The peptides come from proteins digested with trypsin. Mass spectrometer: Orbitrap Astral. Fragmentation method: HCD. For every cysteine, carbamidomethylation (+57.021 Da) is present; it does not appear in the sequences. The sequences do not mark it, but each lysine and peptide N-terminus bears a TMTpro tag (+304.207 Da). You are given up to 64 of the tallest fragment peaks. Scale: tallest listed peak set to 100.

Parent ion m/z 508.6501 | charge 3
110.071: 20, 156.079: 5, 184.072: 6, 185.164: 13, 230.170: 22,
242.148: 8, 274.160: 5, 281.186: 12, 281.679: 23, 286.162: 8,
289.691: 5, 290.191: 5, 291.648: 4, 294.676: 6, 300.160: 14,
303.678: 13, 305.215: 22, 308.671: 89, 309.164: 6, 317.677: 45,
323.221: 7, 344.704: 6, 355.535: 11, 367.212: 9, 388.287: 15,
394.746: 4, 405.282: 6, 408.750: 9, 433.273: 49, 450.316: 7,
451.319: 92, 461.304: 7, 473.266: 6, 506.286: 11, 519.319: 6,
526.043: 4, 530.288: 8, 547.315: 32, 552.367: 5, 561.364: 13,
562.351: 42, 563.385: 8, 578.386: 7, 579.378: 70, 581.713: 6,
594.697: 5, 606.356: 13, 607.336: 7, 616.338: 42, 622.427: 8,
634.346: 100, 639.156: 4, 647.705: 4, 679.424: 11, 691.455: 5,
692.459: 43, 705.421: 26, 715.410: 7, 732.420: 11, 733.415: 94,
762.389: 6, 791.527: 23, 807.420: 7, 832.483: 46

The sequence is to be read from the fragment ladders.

Precursor neutral mass is 1522.928 Da (m/z 508.6501, charge state 3+).

y ions: C-terminus first, starting mass water plus a proton (19.018):
y1 451.319: +432.301 = K(+304.21)
y2 579.378: +128.059 = Q
y3 692.459: +113.081 = L/I
y4 791.527: +99.068 = V
The gap from the last y ion to the whole peptide (MH+) is 732.41, which corresponds to a gap that this step does not resolve

b ions: N-terminus first, starting mass one proton (1.007):
b1 433.273: +432.266 = Q with the terminal +304.21
b2 547.315: +114.042 = N
b3 634.346: +87.031 = S
b4 733.415: +99.069 = V
b5 832.483: +99.068 = V
Step from the final b ion to the whole peptide (MH+ - H2O): 673.44 = a gap that this step does not resolve

So the match is QNSVVLQK, and its mass works out to 1522.933 Da. These steps cannot tell L from I.

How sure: very strong, 99%
Peak labels:
451.319	y1 +K
579.378	y2 +Q
290.191	y2^2+
692.459	y3 +L
791.527	y4 +V
433.273	b1 +Q
547.315	b2 +N
634.346	b3 +S
733.415	b4 +V
832.483	b5 +V
561.364	y2-18
562.351	y2-17
281.679	y2-17^2+
530.288	b2-17
616.338	b3-18
715.410	b4-18
405.282	a1
519.319	a2
606.356	a3
705.421	a4
242.148	int(LQ)
305.215	whole tag